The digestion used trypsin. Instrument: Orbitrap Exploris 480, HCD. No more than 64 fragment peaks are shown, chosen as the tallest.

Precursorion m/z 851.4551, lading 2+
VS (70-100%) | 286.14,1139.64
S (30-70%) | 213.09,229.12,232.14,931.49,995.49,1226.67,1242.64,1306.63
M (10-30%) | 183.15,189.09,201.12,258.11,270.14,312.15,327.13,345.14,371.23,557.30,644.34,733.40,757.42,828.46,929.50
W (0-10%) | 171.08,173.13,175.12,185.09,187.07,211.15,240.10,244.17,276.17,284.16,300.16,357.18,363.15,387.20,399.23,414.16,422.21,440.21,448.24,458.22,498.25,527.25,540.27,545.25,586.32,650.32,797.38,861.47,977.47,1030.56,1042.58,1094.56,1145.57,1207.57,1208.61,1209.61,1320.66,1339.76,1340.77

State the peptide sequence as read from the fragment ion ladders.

Precursor at m/z 851.4551 and 2+, hence neutral mass 1700.896 Da.

The y ladder begins at 19.018 (water plus a proton) and is read from the C-terminus:
y1 175.12: +156.10 = R
y2 232.14: +57.02 = G
y ion 557.30: +325.16 = residues left unassigned
y ion 644.34: +87.04 = S
y ion 757.42: +113.08 = L/I
y ion 828.46: +71.04 = A
y ion 929.50: +101.04 = T
y ion 1042.58: +113.08 = L/I
y ion 1139.64: +97.06 = P
y ion 1226.67: +87.03 = S
y ion 1339.76: +113.09 = L/I
MH+ - last y ion: 362.14 = residues left unassigned

b series from the N-terminal end, starting value H+ (1.007):
b2 189.09: +188.08 = possibly S + T
b4 363.15: +174.06 = a mass that would fit S + S

Together the steps give (188.08 Da)(174.06 Da)LSPLTALS(325.16 Da)GR, with each open stretch written as its mass. L is written for L/I.

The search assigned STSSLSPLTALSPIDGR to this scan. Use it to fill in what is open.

Gap 188.08 -> ST (188.080)
Gap 174.06 -> SS (174.064)
Gap 325.16 -> PID (325.164)
Total: 1700.894 Da calculated, 1700.896 Da from the precursor.

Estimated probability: 0.99
Peak identities: 171.08 b(2)-H2O, 173.13 internal SL-CO, 175.12 y(1), 183.15 internal PL-CO, 185.09 internal SP, 189.09 b(2), 201.12 internal SL, 211.15 internal PL, 229.12 internal ID, 232.14 y(2), 258.11 b(3)-H2O, 286.14 internal IDG, 345.14 b(4)-H2O, 363.15 b(4), 399.23 internal SPLT, 458.22 b(5)-H2O, 540.27 y(5)-NH3, 545.25 b(6)-H2O, 557.30 y(5), 644.34 y(6), 757.42 y(7), 828.46 y(8), 929.50 y(9), 1042.58 y(10), 1139.64 y(11), 1226.67 y(12), 1339.76 y(13), 1340.77 y(13) M+1